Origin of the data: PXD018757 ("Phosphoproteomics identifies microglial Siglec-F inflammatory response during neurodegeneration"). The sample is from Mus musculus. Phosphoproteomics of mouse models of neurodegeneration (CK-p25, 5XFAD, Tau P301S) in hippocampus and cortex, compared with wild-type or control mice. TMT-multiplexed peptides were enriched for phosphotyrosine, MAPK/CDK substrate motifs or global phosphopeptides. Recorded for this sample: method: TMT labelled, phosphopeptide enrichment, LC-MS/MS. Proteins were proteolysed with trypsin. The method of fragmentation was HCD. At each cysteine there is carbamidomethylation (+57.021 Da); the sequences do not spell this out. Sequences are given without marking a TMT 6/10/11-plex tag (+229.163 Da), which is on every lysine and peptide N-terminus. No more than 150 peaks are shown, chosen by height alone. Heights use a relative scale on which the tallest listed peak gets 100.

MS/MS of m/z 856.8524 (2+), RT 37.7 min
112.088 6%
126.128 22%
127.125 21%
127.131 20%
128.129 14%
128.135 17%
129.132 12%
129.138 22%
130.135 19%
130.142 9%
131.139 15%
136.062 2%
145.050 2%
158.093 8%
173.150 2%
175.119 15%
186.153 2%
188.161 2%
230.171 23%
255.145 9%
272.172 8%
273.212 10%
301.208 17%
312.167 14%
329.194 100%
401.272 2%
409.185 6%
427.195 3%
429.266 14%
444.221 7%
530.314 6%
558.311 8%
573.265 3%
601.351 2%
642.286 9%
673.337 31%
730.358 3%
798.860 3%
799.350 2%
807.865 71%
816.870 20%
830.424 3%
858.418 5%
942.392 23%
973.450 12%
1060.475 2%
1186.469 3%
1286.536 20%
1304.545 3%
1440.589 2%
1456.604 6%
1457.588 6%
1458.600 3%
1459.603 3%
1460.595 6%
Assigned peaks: 175.119 y1; 272.172 y2; 329.194 y3; 444.221 y4; 573.265 y5; 301.208 b1; 429.266 b2; 558.311 b3; 673.337 b4; 730.358 b5; 973.450 b7; 158.093 y1-NH3; 255.145 y2-NH3; 312.167 y3-NH3; 427.195 y4-NH3; 642.286 y6-H3PO4; 942.392 y9-H3PO4; 1186.469 y11-H3PO4; 1286.536 b10-H3PO4; 273.212 a1; 401.272 a2; 530.314 a3; 807.865 parent-H3PO4^2; 112.088 imm. R-NH3; 230.171 tag ion; 126.128 tag reporter; 127.125 tag reporter; 127.131 tag reporter; 128.129 tag reporter; 128.135 tag reporter; 129.132 tag reporter; 129.138 tag reporter; 130.135 tag reporter; 130.142 tag reporter; 131.139 tag reporter
Hits:
  AQEDGQDS[Phospho]EDGPR: 99%
Modifications: phosphorylation on S8
Monoisotopic mass: 1711.6889 Da
Mass error: +0.8 ppm
Share of listed intensity explained: 88%
Bond coverage: 11 of 12
Protein match: Hepatoma-derived growth factor-related protein 2 (Hdgfl2, Q3UMU9)
Location: 613-625
Taxon: Mus musculus
Neutral mass: 1711.690 Da
Residues the ladder does not order: Q6-D7